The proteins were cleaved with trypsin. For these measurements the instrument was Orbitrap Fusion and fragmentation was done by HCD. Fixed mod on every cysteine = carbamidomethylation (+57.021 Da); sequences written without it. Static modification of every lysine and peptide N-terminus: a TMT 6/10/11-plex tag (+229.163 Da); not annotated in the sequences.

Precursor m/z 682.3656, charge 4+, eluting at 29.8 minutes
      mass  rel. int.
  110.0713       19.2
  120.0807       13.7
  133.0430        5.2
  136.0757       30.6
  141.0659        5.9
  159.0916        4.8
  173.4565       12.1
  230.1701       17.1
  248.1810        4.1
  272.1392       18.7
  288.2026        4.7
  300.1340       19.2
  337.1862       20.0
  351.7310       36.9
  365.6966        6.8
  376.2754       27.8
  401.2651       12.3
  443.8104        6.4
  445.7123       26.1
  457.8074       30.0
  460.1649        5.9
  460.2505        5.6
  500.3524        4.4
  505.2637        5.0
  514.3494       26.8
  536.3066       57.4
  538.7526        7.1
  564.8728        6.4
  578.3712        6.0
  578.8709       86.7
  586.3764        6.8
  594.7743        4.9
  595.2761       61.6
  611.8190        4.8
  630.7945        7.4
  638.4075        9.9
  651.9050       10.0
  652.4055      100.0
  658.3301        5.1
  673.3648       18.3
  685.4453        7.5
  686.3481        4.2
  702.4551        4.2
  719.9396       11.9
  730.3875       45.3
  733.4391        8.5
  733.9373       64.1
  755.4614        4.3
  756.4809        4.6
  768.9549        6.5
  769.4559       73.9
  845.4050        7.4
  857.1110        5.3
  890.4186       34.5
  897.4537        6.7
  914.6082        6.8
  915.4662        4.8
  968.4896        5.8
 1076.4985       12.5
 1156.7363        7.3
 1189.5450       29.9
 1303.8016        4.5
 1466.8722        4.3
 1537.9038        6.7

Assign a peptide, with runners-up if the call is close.
KDVLIEFYAP[Oxidation]WCGHCK - very likely

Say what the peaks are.
Imm-H (110.0713), Imm-F (120.0807), Imm-C(cam) (133.0430), Imm-Y (136.0757), Imm-W (159.0916), tag ion (230.1701), internal P[Oxidation]W-CO (272.1392), internal P[Oxidation]W (300.1340), y3++ (337.1862), b2++ (351.7310), y4++ (365.6966), y1 (376.2754), b3++ (401.2651), y5++ (445.7123), b4++ (457.8074), internal P[Oxidation]WC (460.1649), b5++ (514.3494), y2 (536.3066), y6++ (538.7526), b6++ (578.8709), y7++ (595.2761), y8++ (630.7945), b7++ (652.4055), y3 (673.3648), b2 (702.4551), y4 (730.3875), b8++ (733.9373), b9++ (769.4559), y5 (890.4186), b4 (914.6082), y6 (1076.4985), b6 (1156.7363), y7 (1189.5450), b7 (1303.8016), b8 (1466.8722), b9 (1537.9038)

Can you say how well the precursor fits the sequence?
The error is +0.1 ppm, given a calculated m/z of 682.3655.

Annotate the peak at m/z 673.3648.
You are looking at y3 at m/z 673.3648, which corresponds to the last 3 residues (HCK), charge 1+.

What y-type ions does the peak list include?
y1, y2, y3, y4, y5, y6, y7 and y8.

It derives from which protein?
Protein disulfide-isomerase A3 (PDIA3, P30101), residues 395 to 410 (shared; other genes: 1).